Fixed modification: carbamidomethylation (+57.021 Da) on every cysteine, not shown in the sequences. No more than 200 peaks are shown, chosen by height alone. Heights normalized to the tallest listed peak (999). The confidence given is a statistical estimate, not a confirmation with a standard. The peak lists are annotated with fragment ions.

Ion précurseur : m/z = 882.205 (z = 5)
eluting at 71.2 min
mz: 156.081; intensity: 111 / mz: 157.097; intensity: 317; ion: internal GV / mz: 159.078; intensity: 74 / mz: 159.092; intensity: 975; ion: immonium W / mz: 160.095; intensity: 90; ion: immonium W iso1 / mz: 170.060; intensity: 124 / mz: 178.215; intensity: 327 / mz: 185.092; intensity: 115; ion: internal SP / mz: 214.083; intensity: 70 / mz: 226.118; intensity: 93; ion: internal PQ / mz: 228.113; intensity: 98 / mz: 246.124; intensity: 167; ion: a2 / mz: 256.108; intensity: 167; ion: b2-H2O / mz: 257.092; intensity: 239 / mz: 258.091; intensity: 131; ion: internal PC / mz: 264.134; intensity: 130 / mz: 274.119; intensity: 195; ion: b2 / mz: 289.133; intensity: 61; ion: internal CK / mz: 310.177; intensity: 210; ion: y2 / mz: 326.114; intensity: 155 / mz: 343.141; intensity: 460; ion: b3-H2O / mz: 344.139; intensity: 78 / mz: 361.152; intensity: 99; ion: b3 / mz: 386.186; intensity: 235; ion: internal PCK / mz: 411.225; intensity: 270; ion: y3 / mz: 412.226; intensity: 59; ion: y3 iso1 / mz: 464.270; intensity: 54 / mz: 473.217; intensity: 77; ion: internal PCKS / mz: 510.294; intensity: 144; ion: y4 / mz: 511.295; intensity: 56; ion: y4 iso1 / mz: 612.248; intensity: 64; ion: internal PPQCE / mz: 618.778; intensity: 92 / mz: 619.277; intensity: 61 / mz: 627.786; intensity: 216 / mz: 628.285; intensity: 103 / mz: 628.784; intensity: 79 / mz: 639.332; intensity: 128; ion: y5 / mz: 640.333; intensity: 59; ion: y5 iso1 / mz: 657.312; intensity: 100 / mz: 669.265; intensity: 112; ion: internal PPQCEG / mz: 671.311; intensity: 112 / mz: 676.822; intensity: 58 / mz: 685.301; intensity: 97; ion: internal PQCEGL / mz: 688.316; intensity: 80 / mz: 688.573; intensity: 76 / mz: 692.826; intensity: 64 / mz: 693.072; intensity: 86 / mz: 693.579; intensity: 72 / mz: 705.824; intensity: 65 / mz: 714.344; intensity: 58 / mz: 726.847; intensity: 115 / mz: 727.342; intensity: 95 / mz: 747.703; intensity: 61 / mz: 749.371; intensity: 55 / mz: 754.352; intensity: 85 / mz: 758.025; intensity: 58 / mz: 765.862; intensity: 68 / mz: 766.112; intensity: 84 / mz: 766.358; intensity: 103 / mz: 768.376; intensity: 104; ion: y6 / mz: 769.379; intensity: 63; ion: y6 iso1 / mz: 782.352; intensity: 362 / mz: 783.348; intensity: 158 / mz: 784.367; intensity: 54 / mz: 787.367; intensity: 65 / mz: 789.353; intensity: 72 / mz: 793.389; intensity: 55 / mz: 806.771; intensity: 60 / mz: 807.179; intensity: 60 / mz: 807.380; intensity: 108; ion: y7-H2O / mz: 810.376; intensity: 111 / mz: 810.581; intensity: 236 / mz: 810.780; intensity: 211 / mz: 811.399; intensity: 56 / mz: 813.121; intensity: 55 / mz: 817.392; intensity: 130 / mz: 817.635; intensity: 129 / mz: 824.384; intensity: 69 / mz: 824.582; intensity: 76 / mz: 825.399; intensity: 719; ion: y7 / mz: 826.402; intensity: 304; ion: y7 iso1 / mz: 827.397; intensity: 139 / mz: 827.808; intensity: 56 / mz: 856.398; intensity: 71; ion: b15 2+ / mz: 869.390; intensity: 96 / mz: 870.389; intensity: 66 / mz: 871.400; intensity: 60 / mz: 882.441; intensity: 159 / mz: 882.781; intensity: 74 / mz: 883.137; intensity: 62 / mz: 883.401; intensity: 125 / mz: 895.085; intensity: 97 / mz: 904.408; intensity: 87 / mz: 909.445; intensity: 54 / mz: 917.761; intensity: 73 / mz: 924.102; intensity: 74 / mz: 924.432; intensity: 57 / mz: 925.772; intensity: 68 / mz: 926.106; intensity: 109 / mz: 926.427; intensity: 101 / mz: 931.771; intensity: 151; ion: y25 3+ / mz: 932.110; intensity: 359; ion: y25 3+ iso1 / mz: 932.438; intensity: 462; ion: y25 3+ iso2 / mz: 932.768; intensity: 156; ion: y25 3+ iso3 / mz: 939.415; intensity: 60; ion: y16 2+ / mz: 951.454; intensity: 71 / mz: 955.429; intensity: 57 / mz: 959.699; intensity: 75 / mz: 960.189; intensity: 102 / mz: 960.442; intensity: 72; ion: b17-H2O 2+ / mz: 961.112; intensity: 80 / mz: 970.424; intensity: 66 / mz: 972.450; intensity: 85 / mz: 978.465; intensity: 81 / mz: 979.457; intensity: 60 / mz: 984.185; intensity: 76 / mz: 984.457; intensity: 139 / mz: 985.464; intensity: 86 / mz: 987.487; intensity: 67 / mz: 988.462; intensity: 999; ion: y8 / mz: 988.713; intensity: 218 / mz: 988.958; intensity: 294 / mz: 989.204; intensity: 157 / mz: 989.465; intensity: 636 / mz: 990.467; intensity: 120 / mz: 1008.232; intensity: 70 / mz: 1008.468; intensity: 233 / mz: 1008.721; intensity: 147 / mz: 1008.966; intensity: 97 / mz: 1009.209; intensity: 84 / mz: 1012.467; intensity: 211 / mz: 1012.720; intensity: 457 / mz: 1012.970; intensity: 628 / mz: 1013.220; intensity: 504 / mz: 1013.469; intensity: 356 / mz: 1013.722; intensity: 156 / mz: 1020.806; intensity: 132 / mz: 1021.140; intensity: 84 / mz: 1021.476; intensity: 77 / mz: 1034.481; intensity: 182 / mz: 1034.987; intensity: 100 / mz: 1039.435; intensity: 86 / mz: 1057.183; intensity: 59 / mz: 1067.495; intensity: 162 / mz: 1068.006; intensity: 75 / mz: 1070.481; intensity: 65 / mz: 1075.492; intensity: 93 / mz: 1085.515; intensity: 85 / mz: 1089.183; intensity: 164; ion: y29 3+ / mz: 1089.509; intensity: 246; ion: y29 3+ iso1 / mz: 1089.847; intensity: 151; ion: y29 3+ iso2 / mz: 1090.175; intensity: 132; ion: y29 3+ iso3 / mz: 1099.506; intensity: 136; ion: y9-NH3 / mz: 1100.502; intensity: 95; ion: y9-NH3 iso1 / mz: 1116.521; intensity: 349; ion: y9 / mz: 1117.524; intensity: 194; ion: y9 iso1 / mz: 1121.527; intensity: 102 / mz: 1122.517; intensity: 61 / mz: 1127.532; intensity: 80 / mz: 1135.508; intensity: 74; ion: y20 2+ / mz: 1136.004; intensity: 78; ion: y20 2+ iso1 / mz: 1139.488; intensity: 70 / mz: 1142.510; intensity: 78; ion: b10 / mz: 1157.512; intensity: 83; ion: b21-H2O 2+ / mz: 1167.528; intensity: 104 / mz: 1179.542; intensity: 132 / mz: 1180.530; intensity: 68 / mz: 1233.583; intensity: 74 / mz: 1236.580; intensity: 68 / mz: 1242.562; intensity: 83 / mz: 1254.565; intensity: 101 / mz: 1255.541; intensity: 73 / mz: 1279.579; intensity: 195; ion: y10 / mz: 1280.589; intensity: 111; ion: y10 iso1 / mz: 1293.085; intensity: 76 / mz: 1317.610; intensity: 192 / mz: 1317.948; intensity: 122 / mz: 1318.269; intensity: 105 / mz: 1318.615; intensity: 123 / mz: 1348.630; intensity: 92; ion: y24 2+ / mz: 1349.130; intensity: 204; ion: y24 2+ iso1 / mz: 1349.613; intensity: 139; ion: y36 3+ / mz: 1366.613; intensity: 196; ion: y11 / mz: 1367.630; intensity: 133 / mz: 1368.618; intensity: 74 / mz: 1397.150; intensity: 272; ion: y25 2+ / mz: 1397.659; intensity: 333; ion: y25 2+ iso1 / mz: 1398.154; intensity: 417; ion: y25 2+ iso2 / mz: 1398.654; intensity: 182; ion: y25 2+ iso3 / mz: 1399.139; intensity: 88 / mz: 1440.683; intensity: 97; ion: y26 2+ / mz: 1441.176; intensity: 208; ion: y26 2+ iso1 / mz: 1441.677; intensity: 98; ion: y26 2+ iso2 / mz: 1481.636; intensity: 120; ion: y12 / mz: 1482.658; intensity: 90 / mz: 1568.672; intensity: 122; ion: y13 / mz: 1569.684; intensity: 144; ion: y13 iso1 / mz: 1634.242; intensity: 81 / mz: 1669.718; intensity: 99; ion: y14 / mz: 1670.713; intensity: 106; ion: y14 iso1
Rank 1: WSSPPQCEGLPCKSPPEISHGVVAHTSDSYQYGEEVTYK
How sure: 0.99
Modifications: only the fixed ones; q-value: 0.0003; Neutral mass: 4405.989 Da; Order not fixed by the main ion series: W1-S2, P4-L10, P11-K13, P16-S19, H20-V23, A24-H25, Y38-K39

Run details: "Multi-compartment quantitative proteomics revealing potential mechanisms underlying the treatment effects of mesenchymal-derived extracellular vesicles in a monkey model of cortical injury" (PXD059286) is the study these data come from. Material from Macaca mulatta was analysed. The sample: material: depleted plasma; health: cortical injury of primary motor cortex; time: 14 days after injury (before second infusion). Digest: trypsin. Acquired on Orbitrap Fusion Lumos with HCD.